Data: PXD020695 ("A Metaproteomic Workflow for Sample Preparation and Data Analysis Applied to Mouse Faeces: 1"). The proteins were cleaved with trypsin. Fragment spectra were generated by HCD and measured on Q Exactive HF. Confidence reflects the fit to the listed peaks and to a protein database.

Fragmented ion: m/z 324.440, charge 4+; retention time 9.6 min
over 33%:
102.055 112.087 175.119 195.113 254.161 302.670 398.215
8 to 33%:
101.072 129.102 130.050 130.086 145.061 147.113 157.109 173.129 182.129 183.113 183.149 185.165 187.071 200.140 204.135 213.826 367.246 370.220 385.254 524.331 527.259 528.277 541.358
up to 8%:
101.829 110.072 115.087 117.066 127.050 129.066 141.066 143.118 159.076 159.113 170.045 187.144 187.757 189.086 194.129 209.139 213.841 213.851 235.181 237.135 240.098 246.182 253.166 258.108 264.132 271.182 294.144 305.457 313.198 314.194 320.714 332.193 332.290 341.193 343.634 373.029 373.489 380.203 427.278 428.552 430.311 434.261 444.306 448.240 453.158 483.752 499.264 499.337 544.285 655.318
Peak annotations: 175.119 is y(1) +R, 444.306 is y(3) +IR, 541.358 is y(4) +P, 271.182 is y(4)²⁺, 320.714 is y(5)²⁺ +V, 254.161 is b(2) +RP, 341.193 is b(3) +S, 398.215 is b(4) +G, 527.259 is b(5) +E, 264.132 is b(5)²⁺, 655.318 is b(6) +Q, 157.109 is y(1)-H2O, 314.194 is y(2)-NH3, 427.278 is y(3)-NH3, 524.331 is y(4)-NH3, 237.135 is b(2)-NH3, 380.203 is b(4)-H2O, 313.198 is a(3), 370.220 is a(4), 499.264 is a(5), 367.246 is internal PIR, 101.072 is immonium Q, 102.055 is immonium E, 112.087 is immonium R-NH3
Best hit: RPSGEQVPIRR - high, 99%
Intensity explained: 50% | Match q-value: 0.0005 | Order not shown by the fragments: R1-P2, I9-R10